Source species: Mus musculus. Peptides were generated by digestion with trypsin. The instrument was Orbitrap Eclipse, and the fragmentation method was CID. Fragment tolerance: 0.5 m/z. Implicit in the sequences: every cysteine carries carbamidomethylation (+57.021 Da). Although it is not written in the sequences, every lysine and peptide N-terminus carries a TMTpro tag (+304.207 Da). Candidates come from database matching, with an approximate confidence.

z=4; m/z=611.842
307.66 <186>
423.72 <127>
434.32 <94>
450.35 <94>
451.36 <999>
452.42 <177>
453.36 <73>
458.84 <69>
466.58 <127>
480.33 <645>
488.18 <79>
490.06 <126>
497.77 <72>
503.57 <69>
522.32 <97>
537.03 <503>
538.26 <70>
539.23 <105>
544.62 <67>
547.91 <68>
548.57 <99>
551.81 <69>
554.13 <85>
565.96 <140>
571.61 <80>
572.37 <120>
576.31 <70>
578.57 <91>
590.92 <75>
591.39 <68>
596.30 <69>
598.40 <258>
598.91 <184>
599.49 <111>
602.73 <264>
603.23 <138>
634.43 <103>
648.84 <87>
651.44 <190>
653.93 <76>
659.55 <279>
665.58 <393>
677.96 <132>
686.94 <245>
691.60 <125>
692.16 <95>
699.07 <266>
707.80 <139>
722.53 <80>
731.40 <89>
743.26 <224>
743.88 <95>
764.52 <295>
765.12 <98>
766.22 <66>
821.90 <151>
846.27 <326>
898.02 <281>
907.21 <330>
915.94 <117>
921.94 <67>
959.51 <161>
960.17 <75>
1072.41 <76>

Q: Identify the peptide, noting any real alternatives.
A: EPAEDILQTLLDSTYK [0.99]

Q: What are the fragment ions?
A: 434.32: b1, 451.36: y1, 452.42: y1 M+1, 480.33: b6^2+, 537.03: b7^2+, 572.37: y7^2+, 596.30: y2-18, 651.44: b9^2+, 686.94: y9^2+, 699.07: b10-18^2+, 707.80: b10^2+, 731.40: b4, 743.88: y10^2+, 764.52: b11^2+, 821.90: b12^2+, 846.27: b5, 907.21: b14-18^2+, 915.94: b14^2+, 921.94: y13^2+, 959.51: b6

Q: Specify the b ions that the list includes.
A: b1, b4, b5, b6, b7, b9, b10, b11, b12 and b14.